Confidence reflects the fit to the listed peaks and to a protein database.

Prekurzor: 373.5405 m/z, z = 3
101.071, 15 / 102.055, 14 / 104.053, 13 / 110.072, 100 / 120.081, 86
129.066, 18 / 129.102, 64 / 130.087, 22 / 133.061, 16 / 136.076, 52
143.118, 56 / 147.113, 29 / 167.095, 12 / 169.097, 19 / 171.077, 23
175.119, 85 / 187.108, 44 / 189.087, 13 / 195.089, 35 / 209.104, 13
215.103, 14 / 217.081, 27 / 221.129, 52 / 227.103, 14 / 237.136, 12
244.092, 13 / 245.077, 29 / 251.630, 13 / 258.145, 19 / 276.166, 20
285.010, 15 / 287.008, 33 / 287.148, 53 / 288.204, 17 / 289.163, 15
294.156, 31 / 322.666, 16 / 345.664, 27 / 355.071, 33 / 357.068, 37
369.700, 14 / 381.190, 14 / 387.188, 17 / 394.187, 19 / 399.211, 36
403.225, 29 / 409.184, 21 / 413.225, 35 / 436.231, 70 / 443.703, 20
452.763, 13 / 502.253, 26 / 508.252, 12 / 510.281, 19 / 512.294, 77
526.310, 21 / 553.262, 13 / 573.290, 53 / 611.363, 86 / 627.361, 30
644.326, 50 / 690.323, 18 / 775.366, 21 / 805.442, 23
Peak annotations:
175.119  y1
399.211  y3
512.294  y4
611.363  y5
805.442  y7
403.225  y7++
452.763  y8++
215.103  b2
508.252  b5
187.108  a2
294.156  int. VGH
409.184  int. DVGH
110.072  immonium H
Candidates, best first:
- VDVGHVISHR - 0.99
Modified residues: none; Monoisotopic mass: 1117.5992 Da; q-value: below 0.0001; From protein: Uncharacterized protein (DPMN_032298, A0A9D4M2L6); Residues: 323-332

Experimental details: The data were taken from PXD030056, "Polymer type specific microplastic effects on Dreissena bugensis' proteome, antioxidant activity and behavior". Organism of origin: Dreissena rostriformis bugensis. Conditions of this sample: material: digestive gland. Digest: trypsin. MS used: Q Exactive HF-X.